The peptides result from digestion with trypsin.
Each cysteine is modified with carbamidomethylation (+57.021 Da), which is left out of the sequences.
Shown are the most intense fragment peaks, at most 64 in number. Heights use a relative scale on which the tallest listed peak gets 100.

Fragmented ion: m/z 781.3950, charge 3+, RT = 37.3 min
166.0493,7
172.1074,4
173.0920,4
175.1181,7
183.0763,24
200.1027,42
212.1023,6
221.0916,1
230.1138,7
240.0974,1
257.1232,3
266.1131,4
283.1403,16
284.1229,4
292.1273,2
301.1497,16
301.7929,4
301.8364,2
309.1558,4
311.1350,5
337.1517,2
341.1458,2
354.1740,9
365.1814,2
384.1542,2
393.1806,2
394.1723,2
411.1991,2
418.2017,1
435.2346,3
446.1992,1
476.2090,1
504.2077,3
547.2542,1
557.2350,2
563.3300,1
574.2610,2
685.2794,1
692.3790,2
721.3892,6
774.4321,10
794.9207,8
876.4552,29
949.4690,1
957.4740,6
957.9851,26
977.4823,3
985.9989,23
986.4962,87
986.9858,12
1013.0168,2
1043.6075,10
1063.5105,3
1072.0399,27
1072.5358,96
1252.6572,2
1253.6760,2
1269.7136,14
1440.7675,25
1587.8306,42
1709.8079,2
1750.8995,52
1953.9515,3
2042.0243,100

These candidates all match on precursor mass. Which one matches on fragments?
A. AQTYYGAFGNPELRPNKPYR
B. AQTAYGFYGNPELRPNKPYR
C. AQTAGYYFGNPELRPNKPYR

Pick C, AQTAGYYFGNPELRPNKPYR.

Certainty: 0.99
Ions assigned:
175.1181  y1
435.2346  y3
563.3300  y4
774.4321  y6
1043.6075  y8
1269.7136  y10
692.3790  y11^2
1440.7675  y12
1587.8306  y13
1750.8995  y14
957.4740  y15^2
985.9989  y16^2
2042.0243  y17
1072.0399  y18^2
200.1027  b2
301.1497  b3
418.2017  y3-NH3
1953.9515  y16-NH3
977.4823  y16-NH3^2
183.0763  b2-NH3
283.1403  b3-H2O
284.1229  b3-NH3
354.1740  b4-H2O
411.1991  b5-H2O
574.2610  b6-H2O
172.1074  a2
173.0920  TA internal
212.1023  NP internal
221.0916  GY internal
230.1138  QT internal
292.1273  AGY internal
341.1458  NPE internal
384.1542  GYY internal